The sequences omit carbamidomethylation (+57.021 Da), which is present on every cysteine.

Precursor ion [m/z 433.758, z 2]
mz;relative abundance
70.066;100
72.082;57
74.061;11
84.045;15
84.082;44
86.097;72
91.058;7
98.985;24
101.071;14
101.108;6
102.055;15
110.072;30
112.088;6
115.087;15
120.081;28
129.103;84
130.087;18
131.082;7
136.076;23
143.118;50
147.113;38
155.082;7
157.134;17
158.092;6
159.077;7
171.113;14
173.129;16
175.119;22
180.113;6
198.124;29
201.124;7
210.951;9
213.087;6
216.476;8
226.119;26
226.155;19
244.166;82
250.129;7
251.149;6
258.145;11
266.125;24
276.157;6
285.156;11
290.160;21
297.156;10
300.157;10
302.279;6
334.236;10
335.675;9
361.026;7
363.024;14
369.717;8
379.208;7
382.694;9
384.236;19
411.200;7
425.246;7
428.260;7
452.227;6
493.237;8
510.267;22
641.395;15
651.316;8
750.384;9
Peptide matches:
- PQANVLPK, probability 0.99
Modified residues: none | Formula: C39H67N11O11 | Monoisotopic mass: 865.5022 Da | Intensity explained: 56% | Cleavages seen: 6 of 7 | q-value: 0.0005 | Protein: Uncharacterized protein (Esi_0176_0063, D8LGT3) | Observed mass: 865.501 Da
Peak labels: 70.066 (immonium P); 72.082 (immonium V); 84.045 (immonium Q-17); 84.082 (immonium K-17); 86.097 (immonium L/I); 101.071 (immonium Q); 101.108 (immonium K); 129.103 (y1-18); 130.087 (y1-17); 147.113 (y1); 198.124 (a2); 226.119 (b2); 226.155 (y2-18); 244.166 (y2); 285.156 (internal-ANV); 297.156 (b3); 411.200 (b4); 425.246 (parent-17(2+)); 493.237 (b5-17); 510.267 (b5); 641.395 (y6)

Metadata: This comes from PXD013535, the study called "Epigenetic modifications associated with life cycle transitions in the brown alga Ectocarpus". Origin (species): Ectocarpus siliculosus. Enzyme: trypsin. Tandem mass spectra were obtained on Q Exactive HF-X by means of HCD fragmentation.